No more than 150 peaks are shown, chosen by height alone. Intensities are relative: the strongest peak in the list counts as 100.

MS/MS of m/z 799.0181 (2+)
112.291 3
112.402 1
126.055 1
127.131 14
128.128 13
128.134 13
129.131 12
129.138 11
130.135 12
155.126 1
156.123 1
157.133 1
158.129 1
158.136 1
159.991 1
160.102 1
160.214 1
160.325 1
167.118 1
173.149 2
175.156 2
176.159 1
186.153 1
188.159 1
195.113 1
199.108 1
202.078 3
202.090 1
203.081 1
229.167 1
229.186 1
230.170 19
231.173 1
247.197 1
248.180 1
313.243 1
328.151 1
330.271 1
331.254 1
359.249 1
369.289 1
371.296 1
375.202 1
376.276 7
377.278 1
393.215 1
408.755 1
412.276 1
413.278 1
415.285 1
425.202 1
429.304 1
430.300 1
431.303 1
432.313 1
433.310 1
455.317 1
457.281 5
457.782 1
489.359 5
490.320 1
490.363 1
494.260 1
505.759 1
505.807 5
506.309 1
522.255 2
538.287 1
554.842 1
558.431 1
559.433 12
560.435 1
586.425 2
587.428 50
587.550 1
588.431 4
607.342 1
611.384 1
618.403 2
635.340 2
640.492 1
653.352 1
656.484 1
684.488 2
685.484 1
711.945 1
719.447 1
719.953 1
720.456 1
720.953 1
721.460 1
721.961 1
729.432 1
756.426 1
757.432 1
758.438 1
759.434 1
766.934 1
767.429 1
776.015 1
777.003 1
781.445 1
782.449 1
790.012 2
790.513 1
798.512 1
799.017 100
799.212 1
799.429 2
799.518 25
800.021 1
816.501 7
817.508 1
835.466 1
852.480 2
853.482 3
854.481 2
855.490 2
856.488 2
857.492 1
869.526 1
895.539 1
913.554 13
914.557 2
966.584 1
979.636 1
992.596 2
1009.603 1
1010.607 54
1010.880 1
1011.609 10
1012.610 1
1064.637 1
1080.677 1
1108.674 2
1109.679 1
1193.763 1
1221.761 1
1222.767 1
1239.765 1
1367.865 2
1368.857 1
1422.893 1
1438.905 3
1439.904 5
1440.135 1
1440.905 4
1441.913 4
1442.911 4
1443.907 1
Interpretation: [TMT6plex]-K[TMT6plex]PPPTEIK[TMT6plex]
How sure: 0.99
PTMs: a TMT 6/10/11-plex tag on the N-terminus, a TMT 6/10/11-plex tag on K1 and a TMT 6/10/11-plex tag on K8; Elemental formula: C66[13C]12H132N13[15N]3O18; Mass error: -0.2 ppm; Backbone bonds with an ion: 7 of 7; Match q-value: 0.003; Precursor neutral mass: 1596.022 Da; Order not fixed by the main ion series: none
Matched peaks: 127.13 [tag reporter] | 128.13 [tag reporter] | 128.13 [tag reporter] | 129.13 [tag reporter] | 129.14 [tag reporter] | 130.14 [tag reporter] | 167.12 [int. PP-CO] | 195.11 [int. PP] | 199.11 [int. PT] | 230.17 [whole tag] | 231.17 [whole tag isotope] | 328.15 [int. PTE] | 359.25 [y1-NH3] | 376.28 [y1] | 377.28 [y1 isotope] | 393.22 [int. PPPT] | 408.76 [y5++] | 425.20 [int. PPTE] | 457.28 [y6++] | 457.78 [y6++ isotope] | 489.36 [y2] | 490.32 [b5++] | 490.36 [y2 isotope] | 505.81 [y7++] | 506.31 [y7++ isotope] | 522.26 [int. PPPTE] | 538.29 [int. PPTEI] | 554.84 [b6++] | 559.43 [a1] | 560.44 [a1 isotope] | 587.43 [b1] | 588.43 [b1 isotope] | 611.38 [b7++] | 618.40 [y3] | 635.34 [int. PPPTEI] | 656.48 [a2] | 719.45 [y4] | 720.46 [y4 isotope] | 721.46 [y4 2nd isotope] | 790.01 [prec-H2O++] | 790.51 [prec-H2O++ isotope] | 799.02 [prec++] | 799.52 [prec++ isotope] | 800.02 [prec++ 2nd isotope] | 816.50 [y5] | 817.51 [y5 isotope] | 895.54 [y6-H2O] | 913.55 [y6] | 914.56 [y6 isotope] | 979.64 [b5] | 992.60 [y7-H2O] | 1010.61 [y7] | 1011.61 [y7 isotope] | 1012.61 [y7 2nd isotope] | 1080.68 [a6] | 1108.67 [b6] | 1109.68 [b6 isotope] | 1193.76 [a7] | 1221.76 [b7] | 1222.77 [b7 isotope]

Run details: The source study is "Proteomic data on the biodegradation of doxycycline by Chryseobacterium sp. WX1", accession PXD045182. In terms of species, the sample is from Chryseobacterium sp. P567. Recorded for this sample: strain: WX1; material: cells; time: 24 h; medium: doxycycline degradation medium. Proteins were subjected to digestion with trypsin. The spectra come from Orbitrap Exploris 480, and fragmentation was by HCD.